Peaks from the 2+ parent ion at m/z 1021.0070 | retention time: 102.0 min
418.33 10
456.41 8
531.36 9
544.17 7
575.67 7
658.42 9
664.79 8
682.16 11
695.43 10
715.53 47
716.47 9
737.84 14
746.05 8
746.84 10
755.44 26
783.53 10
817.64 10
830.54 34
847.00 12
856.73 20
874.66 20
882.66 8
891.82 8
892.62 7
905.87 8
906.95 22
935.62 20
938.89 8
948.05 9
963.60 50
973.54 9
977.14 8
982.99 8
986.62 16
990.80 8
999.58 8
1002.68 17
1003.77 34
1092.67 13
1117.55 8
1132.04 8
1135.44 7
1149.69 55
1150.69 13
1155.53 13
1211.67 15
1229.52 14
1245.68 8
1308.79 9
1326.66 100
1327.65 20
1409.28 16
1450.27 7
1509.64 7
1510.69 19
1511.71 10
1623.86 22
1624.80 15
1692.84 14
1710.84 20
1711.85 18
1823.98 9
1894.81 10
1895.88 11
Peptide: DITSDTSGDYRN[+0.9840]ALLSLAK (very likely, 95%)
Modifications: deamidation on N12; Precursor error: -0.8 ppm; Matched intensity: 59%; Bonds covered: 13 of 18; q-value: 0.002; Stretches of unproven order: S4-D5, T6-D9, A13-L14
Peak assignments:
mz,ion
418.33,y4
531.36,y5
575.67,y10(2+)
715.53,y7
716.47,y7 M+1
755.44,y14(2+)
830.54,y8
856.73,y16(2+)
906.95,y17(2+)
948.05,b18(2+)
963.60,y18(2+)
986.62,y9
1149.69,y10
1150.69,y10 M+1
1211.67,b11
1326.66,b12
1327.65,b12 M+1
1510.69,b14
1511.71,b14 M+1
1623.86,b15
1692.84,b16-H2O
1710.84,b16
1711.85,y16
1823.98,b17
1894.81,b18
1895.88,b18 M+1

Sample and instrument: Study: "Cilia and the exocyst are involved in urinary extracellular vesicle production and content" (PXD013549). The origin of the sample is Canis lupus familiaris. Proteolysis: trypsin. Instrument for these spectra: LTQ Orbitrap Elite. MS2 resolution: low (0.5 m/z tolerance).